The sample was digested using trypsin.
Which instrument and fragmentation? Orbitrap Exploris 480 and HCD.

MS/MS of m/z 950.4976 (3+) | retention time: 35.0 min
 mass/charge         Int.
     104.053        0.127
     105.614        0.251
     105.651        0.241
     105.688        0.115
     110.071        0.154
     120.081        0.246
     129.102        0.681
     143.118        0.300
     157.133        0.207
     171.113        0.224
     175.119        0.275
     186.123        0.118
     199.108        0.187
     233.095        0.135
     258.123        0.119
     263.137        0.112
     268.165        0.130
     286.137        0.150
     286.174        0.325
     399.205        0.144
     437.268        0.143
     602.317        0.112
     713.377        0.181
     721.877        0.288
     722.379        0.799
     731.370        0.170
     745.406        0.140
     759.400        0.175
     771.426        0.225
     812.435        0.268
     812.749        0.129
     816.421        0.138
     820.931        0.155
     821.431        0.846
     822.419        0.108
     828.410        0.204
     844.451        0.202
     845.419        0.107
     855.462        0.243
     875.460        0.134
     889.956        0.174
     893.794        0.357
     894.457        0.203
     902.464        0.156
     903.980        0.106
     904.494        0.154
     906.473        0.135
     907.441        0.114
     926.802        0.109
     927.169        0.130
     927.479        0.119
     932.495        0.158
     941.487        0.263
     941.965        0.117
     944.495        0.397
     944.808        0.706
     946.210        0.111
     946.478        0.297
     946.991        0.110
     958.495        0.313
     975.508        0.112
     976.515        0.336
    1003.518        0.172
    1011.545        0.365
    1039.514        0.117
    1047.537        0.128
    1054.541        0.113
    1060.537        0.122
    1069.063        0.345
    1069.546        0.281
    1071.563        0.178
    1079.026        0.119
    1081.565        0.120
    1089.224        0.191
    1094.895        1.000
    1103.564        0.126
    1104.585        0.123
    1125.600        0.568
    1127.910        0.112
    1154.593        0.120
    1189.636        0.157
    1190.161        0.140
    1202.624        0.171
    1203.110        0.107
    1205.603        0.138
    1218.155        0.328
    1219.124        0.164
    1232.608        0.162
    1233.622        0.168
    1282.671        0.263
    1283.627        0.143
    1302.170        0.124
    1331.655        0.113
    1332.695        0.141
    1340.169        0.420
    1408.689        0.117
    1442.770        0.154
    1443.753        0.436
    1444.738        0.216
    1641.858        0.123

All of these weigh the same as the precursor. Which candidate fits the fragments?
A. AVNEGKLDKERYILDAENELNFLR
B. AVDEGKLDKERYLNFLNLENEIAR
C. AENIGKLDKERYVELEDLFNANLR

Final answer: B, AVDEGKLDKERYLNFLNLENEIAR.

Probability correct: 0.99
Ion assignments: 944.81 = precursor-NH3(3+) | 1125.60 = y18(2+) | 1340.17 = y22(2+) | 944.50 = precursor-H2O(3+) | 1011.55 = y16(2+) | 893.79 = y22(3+) | 1069.06 = y17(2+) | 1218.16 = y20(2+) | 958.50 = y8 | 143.12 = a2 | 175.12 = y1 | 1282.67 = y21(2+) | 120.08 = imm F | 171.11 = b2 | 828.41 = b8 | 844.45 = y7 | 713.38 = b7 | 1071.56 = y9 | 759.40 = b13(2+) | 889.96 = b15(2+) | 1003.52 = b17(2+) | 731.37 = y6 | 1189.64 = y19(2+) | 286.14 = b3 | 1332.70 = y11 | 816.42 = b14(2+) | 1060.54 = y17-NH3(2+) | 1054.54 = y9-NH3 | 1331.66 = y22-NH3(2+) | 602.32 = y5